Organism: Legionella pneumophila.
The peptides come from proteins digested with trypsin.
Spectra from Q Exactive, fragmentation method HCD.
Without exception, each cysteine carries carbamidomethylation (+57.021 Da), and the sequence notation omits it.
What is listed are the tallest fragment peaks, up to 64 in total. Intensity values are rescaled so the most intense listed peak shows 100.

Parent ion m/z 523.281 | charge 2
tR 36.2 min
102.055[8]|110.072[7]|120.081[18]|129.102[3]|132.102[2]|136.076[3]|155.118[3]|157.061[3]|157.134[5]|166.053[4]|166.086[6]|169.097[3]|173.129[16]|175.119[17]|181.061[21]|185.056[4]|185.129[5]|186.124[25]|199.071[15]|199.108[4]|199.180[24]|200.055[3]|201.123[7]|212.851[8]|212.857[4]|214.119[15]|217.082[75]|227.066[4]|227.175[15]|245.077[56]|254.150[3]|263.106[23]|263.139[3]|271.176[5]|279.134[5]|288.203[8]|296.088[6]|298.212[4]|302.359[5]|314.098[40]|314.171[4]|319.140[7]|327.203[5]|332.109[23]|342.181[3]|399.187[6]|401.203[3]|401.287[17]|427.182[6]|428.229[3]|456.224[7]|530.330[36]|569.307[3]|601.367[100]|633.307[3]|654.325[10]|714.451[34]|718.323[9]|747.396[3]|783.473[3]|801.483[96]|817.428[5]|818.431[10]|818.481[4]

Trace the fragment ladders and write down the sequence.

Precursor: m/z 523.281; charge: 2+; neutral mass: 1044.547 Da.

y ladder, starting at 19.018 for water plus a proton, read from the C-terminus:
y1 175.119: +156.101 = R
y2 288.203: +113.084 = L/I
y3 401.287: +113.084 = L/I
y4 530.330: +129.043 = E
y5 601.367: +71.037 = A
y6 714.451: +113.084 = L/I
y7 801.483: +87.032 = S
How far from the last y ion to MH+? 244.07 = tentatively D + E, or M(+15.99) + P, order unknown

b ions read from the N-terminal end; the starting point is a proton (1.007):
b2 245.077: +244.070 = tentatively D + E, or M(+15.99) + P, order unknown
b3 332.109: +87.032 = S

Putting the steps together: (244.070 Da)SLAELLR. This is not a full sequence. Each L may be isoleucine.

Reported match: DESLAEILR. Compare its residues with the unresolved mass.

244.070 Da is DE, whose residues add up to 244.070.
Whole peptide: calculated 1044.545 Da, measured 1044.547.

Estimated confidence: 0.99
Matched peaks:
- y1, 175.12
- y2, 288.20
- y3, 401.29
- y4, 530.33
- y5, 601.37
- y6, 714.45
- y7, 801.48
- b2, 245.08
- b3, 332.11
- y2-17, 271.18
- y7-18, 783.47
- b2-18, 227.07
- b3-18, 314.10
- b4-18, 427.18
- a2, 217.08
- int. LA-28, 157.13
- int. SL-28, 173.13
- int. LA, 185.13
- int. IL-28, 199.18
- int. SL, 201.12
- int. IL, 227.18
- int. LAE, 314.17
- int. ESLA, 401.20
- E immonium, 102.06